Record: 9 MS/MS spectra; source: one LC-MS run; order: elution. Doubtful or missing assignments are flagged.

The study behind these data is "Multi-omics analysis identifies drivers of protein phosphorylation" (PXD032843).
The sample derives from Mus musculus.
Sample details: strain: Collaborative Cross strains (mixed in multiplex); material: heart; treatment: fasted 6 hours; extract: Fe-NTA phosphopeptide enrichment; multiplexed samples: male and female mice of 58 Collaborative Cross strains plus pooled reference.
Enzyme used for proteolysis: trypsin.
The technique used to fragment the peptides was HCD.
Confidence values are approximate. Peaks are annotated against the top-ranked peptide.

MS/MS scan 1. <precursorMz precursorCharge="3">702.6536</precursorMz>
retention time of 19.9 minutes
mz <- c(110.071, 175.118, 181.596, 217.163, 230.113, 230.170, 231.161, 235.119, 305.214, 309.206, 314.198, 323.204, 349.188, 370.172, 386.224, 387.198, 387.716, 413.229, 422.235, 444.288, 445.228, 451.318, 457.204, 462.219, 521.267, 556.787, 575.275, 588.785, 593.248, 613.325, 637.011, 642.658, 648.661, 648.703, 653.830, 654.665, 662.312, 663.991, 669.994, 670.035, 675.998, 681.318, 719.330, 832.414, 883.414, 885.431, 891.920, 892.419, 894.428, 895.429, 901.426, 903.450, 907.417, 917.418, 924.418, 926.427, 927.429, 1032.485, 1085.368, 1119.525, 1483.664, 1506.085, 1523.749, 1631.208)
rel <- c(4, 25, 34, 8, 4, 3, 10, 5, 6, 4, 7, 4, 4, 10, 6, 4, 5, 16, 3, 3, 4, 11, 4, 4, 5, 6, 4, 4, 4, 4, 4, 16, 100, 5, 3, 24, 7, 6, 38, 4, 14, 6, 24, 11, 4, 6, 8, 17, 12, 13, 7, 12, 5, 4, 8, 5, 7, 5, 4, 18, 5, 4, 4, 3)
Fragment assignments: y1 +R 175.118 | y3 +PD 387.198 | y5 +TS 575.275 | y6 +S 662.312 | y7 +G 719.330 | y8 +L 832.414 | y9 +A 903.450 | y10 +E 1032.485 | y11 +S 1119.525 | b1++ +[TMTpro]-R 231.161 | y3-NH3 370.172 | y4-NH3 457.204 | b3-H3PO4++ 314.198 | b4-H3PO4++ 387.716 | b5-H3PO4++ 445.228 | b7-H2O++ 593.248 | b8-H3PO4++ 588.785 | precursor-H3PO4+++ 669.994 | precursor-CH4SO+++ 681.318 | tag ion 305.214
Possible identities: {"[TMTpro]-RPS[Phospho]M[Oxidation]DSEALGSTSPDR": 0.99}

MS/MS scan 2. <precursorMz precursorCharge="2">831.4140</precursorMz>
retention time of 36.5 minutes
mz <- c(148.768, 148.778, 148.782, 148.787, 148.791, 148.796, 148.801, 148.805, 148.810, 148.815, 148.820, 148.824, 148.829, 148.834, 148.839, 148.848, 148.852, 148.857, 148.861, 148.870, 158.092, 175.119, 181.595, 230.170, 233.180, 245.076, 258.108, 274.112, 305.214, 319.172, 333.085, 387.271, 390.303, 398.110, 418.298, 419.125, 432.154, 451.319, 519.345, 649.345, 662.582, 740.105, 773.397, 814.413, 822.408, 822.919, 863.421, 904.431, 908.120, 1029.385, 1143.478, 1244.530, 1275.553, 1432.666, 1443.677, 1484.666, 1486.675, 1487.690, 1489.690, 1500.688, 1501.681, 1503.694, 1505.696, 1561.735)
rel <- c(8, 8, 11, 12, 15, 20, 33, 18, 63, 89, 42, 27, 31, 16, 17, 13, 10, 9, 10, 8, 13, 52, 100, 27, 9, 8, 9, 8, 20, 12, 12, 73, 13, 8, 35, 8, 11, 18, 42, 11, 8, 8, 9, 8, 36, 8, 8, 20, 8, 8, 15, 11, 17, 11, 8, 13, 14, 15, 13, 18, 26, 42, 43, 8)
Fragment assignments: none
Possible identities: no peptide assigned

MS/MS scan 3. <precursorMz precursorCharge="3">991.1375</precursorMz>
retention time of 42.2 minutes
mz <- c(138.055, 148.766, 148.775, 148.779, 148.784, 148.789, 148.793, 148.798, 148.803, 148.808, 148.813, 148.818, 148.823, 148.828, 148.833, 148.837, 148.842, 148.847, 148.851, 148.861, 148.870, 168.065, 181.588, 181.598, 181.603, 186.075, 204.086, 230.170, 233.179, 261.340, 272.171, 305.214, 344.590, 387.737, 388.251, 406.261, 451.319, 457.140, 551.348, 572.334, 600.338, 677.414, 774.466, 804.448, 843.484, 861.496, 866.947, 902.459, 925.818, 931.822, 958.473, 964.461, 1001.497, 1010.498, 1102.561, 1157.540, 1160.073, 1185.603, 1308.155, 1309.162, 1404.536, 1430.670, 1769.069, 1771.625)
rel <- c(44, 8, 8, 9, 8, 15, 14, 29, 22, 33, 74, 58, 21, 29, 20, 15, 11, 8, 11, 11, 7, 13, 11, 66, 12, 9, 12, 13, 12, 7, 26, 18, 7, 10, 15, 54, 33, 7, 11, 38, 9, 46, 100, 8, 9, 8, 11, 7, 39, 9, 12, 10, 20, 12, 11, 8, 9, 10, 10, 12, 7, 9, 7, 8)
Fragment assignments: y1 +K[TMTpro] 451.319 | y3 +PE 677.414 | y4 +P 774.466 | y4++ 387.737 | b1 +[TMTpro]-T 406.261 | b5++ 600.338 | y5-H3PO4 843.484 | y14-H3PO4++ 1102.561 | b3-H3PO4 572.334 | b5-H3PO4++ 551.348 | b10-H3PO4++ 866.947 | b11-H3PO4++ 902.459 | precursor-H3PO4+++ 958.473 | tag ion 305.214
Possible identities: {"[TMTpro]-TPS[Phospho]PK[TMTpro]EEDEEAES[Phospho]PPEK[TMTpro]": 0.98}

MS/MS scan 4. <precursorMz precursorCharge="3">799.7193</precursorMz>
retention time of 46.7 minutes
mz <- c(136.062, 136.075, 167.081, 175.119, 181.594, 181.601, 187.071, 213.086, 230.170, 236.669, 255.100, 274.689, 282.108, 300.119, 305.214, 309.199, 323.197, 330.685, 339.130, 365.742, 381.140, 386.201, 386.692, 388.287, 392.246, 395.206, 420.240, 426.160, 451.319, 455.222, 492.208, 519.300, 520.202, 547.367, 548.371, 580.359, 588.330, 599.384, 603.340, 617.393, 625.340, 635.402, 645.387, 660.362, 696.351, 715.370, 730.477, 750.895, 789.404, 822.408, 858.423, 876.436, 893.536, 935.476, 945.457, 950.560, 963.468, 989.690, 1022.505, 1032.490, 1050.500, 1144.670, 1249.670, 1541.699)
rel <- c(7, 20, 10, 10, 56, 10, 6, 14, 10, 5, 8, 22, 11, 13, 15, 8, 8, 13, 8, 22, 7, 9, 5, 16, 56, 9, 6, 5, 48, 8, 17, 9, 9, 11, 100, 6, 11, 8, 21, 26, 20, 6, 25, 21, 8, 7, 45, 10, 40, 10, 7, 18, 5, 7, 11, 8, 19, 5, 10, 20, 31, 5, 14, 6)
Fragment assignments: y1 +K[TMTpro] 451.319 | y2 +P 548.371 | y2++ 274.689 | y3 +S[Phospho] 715.370 | b1 +[TMTpro]-S 392.246 | b3 +PN 603.340 | b4 +G 660.362 | b5 +E 789.404 | b6 +S 876.436 | b7 +S 963.468 | b8 +S 1050.500 | y3-H3PO4 617.393 | y3-H3PO4++ 309.199 | y4-H3PO4 730.477 | y4-H3PO4++ 365.742 | y5-H3PO4 893.536 | y6-H3PO4 950.560 | y7-H3PO4++ 519.300 | y9-H3PO4 1249.670 | y9-H3PO4++ 625.340 | b6-H2O 858.423 | b7-H2O 945.457 | b8-H2O 1032.490 | a7 935.476 | a8 1022.505 | int(GE) 187.071 | int(PD) 213.086 | int(SPD-H2O) 282.108 | int(SPD) 300.119 | int(PDSGY) 520.202 | Y immonium 136.075 | tag ion 305.214
Possible identities: {"[TMTpro]-SPNGESSSPDSGYLS[Phospho]PK[TMTpro]": 0.99}

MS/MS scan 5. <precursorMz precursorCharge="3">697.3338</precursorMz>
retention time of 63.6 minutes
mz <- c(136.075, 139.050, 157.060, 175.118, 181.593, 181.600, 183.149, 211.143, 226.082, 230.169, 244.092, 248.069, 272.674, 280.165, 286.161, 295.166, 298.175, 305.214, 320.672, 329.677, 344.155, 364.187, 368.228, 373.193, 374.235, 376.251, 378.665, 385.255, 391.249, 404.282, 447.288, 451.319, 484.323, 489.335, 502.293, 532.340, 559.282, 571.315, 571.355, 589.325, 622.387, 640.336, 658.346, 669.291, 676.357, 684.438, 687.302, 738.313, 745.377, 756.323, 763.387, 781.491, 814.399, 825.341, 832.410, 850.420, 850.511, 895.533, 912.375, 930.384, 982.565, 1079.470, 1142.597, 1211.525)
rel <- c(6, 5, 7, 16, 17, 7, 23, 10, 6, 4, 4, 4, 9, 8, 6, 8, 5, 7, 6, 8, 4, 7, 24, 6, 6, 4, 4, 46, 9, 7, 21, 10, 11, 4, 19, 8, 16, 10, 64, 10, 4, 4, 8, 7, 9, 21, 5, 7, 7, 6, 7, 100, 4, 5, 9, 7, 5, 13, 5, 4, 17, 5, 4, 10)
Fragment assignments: y1 +R 175.118 | y3 +PL 385.255 | y4 +V 484.323 | y5 +S 571.355 | y6 +I 684.438 | y7 +P 781.491 | y7++ 391.249 | y8 +N 895.533 | y9 +S 982.565 | y10 +C[Carbamidomethyl] 1142.597 | b3 +[TMTpro]-S[Phospho]QS 687.302 | y3-NH3 368.228 | b2-H3PO4 502.293 | b3-H3PO4 589.325 | b3-H2O 669.291 | b4-H3PO4 676.357 | b4-H2O 756.323 | b5-H3PO4 763.387 | b6-H3PO4 850.420 | b6-H2O 930.384 | b9-H3PO4 1211.525 | int(PI-CO) 183.149 | int(PI) 211.143 | int(SC[Carbamidomethyl]) 248.069 | int(PIS-H2O) 280.165 | int(PIS) 298.175 | tag ion 305.214
Possible identities: {"[TMTpro]-S[Phospho]QSSSSC[Carbamidomethyl]SNPISVPLR": 0.99}

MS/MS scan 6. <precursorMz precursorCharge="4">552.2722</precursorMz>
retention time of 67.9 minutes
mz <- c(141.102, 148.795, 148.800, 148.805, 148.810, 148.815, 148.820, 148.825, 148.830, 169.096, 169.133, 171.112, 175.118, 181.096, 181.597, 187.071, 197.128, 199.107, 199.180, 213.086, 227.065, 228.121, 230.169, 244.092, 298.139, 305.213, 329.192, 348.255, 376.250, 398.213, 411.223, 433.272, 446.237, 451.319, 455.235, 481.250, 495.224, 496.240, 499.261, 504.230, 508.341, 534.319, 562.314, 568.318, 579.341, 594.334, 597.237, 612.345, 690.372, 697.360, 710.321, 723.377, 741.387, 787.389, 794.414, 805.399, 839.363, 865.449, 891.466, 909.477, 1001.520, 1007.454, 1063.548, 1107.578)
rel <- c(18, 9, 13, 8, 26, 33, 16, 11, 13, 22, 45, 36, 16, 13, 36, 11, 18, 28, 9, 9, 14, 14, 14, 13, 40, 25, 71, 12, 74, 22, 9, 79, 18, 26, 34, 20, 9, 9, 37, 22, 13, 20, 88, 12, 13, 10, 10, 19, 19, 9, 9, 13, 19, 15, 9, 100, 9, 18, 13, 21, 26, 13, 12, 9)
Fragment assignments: y1 +R 175.118 | y3 +PG 329.192 | y5 +TS[Phospho] 597.237 | y6 +L 710.321 | y7 +E 839.363 | y9 +PA 1007.454 | y9++ 504.230 | b1 +[TMTpro]-A 376.250 | b2 +G 433.272 | b3 +E 562.314 | b4 +Q 690.372 | b5 +D 805.399 | b7 +PV 1001.520 | y4-H3PO4 398.213 | y5-H3PO4 499.261 | y6-H3PO4 612.345 | y7-H3PO4 741.387 | y9-H3PO4 909.477 | y9-H2O++ 495.224 | y11-H3PO4 1107.578 | b5-H2O 787.389 | a1 348.255 | a3 534.319 | int(PA-CO) 141.102 | int(PA) 169.096 | int(PV-CO) 169.133 | int(PT-CO) 171.112 | int(PT-H2O) 181.096 | int(GE) 187.071 | int(PV) 197.128 | int(PT) 199.107 | int(DP) 213.086 | int(QD) 244.092 | int(PAE) 298.139 | int(PAEL) 411.223 | int(PTPAE) 496.240 | tag ion 305.213
Possible identities: {"[TMTpro]-AGEQDPVPTPAELTS[Phospho]PGR": 0.99}

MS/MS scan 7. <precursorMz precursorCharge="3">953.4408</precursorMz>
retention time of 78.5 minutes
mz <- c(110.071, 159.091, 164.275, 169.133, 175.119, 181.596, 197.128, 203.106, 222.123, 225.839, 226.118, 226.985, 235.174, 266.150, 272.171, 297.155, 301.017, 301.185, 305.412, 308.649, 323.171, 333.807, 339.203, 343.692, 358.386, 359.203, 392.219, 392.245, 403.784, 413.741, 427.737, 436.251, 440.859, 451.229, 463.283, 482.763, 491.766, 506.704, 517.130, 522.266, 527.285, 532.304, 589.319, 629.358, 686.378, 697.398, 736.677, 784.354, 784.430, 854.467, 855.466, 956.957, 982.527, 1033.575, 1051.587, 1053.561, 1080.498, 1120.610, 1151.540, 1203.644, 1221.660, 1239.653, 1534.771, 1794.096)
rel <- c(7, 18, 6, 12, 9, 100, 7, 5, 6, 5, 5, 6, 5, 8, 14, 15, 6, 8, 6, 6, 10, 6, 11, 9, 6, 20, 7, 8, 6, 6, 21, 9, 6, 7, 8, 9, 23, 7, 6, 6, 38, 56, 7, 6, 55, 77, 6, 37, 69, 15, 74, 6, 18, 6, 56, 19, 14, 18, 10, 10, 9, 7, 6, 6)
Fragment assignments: y1 +R 175.119 | y2 +P 272.171 | y3 +S 359.203 | y6 +PLQ 697.398 | y7 +S 784.430 | y8 +A 855.466 | y10 +PV 1051.587 | b1 +[TMTpro]-S 392.245 | b2 +A 463.283 | b5 +S[Phospho]PG 784.354 | b8 +PAQ 1080.498 | b9 +A 1151.540 | y10-H2O 1033.575 | y11-H3PO4 1120.610 | y12-H3PO4 1221.660 | b3-H3PO4 532.304 | b4-H3PO4 629.358 | b5-H3PO4 686.378 | b7-H3PO4 854.467 | b8-H3PO4 982.527 | b9-H3PO4 1053.561 | int(PV-CO) 169.133 | int(PV) 197.128 | int(GPA) 226.118 | int(PAQ) 297.155 | int(PGPA) 323.171 | int(PLQ) 339.203 | int(PGPAQ) 451.229 | int(PGPAQA) 522.266 | W immonium 159.091
Possible identities: {"[TMTpro]-SAS[Phospho]PGPAQAWSDTS[Phospho]PVASPLQSPR": 0.95}

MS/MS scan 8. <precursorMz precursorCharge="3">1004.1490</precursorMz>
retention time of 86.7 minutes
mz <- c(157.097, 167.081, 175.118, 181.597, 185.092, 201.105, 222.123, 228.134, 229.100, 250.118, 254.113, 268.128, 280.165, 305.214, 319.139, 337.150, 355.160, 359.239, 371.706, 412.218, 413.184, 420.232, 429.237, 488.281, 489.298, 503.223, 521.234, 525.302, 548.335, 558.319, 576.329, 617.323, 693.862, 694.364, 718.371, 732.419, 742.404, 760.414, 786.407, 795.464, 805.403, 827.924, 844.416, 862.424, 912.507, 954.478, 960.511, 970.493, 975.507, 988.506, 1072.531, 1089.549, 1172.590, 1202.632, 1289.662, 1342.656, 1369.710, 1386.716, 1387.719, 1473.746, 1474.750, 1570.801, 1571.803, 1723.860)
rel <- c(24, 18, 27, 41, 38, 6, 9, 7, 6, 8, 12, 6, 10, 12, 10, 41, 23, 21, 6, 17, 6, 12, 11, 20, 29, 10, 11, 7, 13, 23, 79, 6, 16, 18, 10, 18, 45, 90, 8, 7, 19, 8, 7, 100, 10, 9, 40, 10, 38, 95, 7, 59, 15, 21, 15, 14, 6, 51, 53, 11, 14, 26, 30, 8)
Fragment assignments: none
Possible identities: none found

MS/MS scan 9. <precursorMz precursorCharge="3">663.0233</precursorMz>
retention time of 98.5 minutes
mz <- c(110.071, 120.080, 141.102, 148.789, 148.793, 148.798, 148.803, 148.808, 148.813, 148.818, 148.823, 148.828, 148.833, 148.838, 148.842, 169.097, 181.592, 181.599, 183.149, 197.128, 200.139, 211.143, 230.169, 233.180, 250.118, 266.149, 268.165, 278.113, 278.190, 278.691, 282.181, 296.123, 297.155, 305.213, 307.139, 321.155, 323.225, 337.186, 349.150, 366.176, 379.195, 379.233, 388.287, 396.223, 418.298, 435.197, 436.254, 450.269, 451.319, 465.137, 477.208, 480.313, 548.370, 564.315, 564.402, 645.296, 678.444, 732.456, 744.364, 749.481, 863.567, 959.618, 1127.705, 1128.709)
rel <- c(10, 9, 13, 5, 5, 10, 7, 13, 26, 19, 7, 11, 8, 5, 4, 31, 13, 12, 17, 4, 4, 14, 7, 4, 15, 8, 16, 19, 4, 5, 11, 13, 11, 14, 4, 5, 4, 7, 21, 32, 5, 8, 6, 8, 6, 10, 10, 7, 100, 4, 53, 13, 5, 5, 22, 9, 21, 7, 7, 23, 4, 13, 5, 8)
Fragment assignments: y1 +K[TMTpro] 451.319 | y2 +L 564.402 | y3 +N 678.444 | y4 +A 749.481 | y6 +PL 959.618 | y6++ 480.313 | y8 +PA 1127.705 | b4 465.137 | y4-NH3 732.456 | b3-H3PO4 296.123 | int(PAP) 266.149 | int(PAV) 268.165 | int(APL) 282.181 | int(PAQ) 297.155 | int(PAPL) 379.233 | int(QPAV) 396.223 | int(PAVPA) 436.254 | int(PAPLA) 450.269 | int(PAQPAV) 564.315 | tag ion 305.213
Possible identities: {"[Acetyl]-SS[Phospho]PAQPAVPAPLANLK[TMTpro]": 0.90, "[Acetyl]-S[Phospho]SPAQPAVPAPLANLK[TMTpro]": 0.05}